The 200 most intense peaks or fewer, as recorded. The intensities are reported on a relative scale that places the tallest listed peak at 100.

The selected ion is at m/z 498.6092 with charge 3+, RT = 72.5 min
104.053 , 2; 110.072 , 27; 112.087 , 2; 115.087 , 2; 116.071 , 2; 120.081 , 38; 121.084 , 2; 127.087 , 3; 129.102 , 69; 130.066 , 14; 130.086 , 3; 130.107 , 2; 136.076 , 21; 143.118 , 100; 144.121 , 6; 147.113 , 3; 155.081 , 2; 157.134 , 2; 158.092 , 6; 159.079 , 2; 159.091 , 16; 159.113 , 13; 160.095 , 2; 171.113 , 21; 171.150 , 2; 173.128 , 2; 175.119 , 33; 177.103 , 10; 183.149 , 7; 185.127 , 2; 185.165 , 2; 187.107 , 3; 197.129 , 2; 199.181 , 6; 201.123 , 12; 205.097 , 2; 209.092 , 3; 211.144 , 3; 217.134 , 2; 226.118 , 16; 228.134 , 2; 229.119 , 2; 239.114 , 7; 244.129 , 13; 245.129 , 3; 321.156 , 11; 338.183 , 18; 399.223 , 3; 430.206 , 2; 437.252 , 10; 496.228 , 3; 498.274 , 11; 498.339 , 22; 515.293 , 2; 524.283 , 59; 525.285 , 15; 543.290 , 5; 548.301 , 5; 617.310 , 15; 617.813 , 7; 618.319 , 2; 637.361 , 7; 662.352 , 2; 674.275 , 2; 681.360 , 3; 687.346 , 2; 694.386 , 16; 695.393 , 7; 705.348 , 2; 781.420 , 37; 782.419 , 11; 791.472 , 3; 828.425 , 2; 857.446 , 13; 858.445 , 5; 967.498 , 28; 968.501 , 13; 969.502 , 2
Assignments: 175.119 = y1; 338.183 = y2; 437.252 = y3; 524.283 = y4; 637.361 = y5; 694.386 = y6; 781.420 = y7; 967.498 = y8; 548.301 = y9 2+; 662.352 = y11 2+; 171.113 = b2; 399.223 = b4; 857.446 = b8; 158.092 = y1-NH3; 321.156 = y2-NH3; 143.118 = a2; 159.113 = internal-SV-CO; 173.128 = internal-IS-CO; 187.107 = internal-SV; 201.123 = internal-IS; 229.119 = internal-LD; 244.129 = internal-DK; 430.206 = internal-DKW; 543.290 = internal-LDKW; 112.087 = imm R-NH3; 136.076 = imm Y; 159.091 = imm W; 144.121 = a2 isotope; 160.095 = imm W isotope; 525.285 = y4 isotope; 695.393 = y6 isotope; 782.419 = y7 isotope; 858.445 = b8 isotope; 968.501 = y8 isotope; 969.502 = y8 2nd isotope
Best hit: GLLDKWSGISVYR
Conf.: 99%
Modifications: none
Precursor mass error: +1.3 ppm
Bonds covered: 10 of 12
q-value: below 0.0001
Protein match: histidine kinase (MXAN_3606, Q1D6C9)
Organism: Myxococcus xanthus
Precursor neutral mass: 1492.806 Da

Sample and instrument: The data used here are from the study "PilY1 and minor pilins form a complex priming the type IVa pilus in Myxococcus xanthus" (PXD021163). Source species: Myxococcus xanthus DK 1622. Sample details: strain: DK1622 derivative. Digestion enzyme: trypsin. The instrument was Q Exactive.